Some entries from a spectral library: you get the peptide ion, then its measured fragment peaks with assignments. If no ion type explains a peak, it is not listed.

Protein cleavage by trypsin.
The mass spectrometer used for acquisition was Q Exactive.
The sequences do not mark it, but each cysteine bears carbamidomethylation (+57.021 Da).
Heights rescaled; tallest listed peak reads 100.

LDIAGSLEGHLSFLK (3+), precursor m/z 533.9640
	120.0808 32 (immonium F)
	129.1021 18 (y1-18)
	130.0861 9 (y1-17)
	147.1127 13 (y1)
	157.1335 10 (int IA-28)
	185.1283 7 (int IA)
	195.0878 3 (int GH)
	198.0871 13 (int AGS-18)
	201.1231 100 (a2)
	216.0976 9 (int AGS)
	229.1179 27 (b2)
	240.1344 5 (int GSL-18)
	258.1445 6 (int GSL)
	260.1964 5 (y2)
	300.1548 3 (int DIA)
	308.1704 3 (int GHL)
	324.1300 3 (int EGH)
	329.1812 5 (int IAGS)
	407.2644 3 (y3)
	437.2123 3 (int LEGH)
	607.3815 5 (y5)
	744.4387 3 (y6)
	801.4605 9 (y7)
	930.5030 7 (y8)
	1187.6438 3 (y11)
Confidence: 99%

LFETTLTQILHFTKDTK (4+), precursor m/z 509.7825
	120.0808 100 (immonium F)
	129.1022 44 (y1-18)
	130.0862 17 (y1-17)
	147.1127 22 (y1)
	185.0919 13 (int TT-18)
	187.1439 14 (int TL-28)
	197.1284 8 (int TL-18)
	203.1024 7 (int TT)
	212.1016 4 (int TQ-18)
	214.1548 7 (int QI-28)
	215.1387 7 (int TL)
	230.1135 27 (int TQ)
	230.1490 13 (y2-18)
	233.1646 42 (a2)
	242.1496 4 (int QI)
	248.1602 62 (y2)
	249.1228 20 (int FT)
	251.1499 9 (int LH)
	257.1392 5 (int HF-28)
	261.1595 17 (b2)
	277.1180 15 (int FE)
	285.1341 14 (int HF)
	325.1872 4 (int LTQ-18)
	343.1969 11 (int LTQ)
	345.1761 7 (y3-18)
	363.1845 20 (y3)
	364.2354 5 (int ILH)
	390.2022 4 (b3)
	398.2177 6 (int LHF)
	438.7308 7 (y7(2+))
	514.2753 4 (int HFTK)
	574.2853 5 (b5-18)
	592.3309 7 (y5)
	607.3324 4 (y10-17(2+))
	739.3986 11 (y6)
	876.4555 10 (y7)
	989.5396 6 (y8)
Confidence: 99%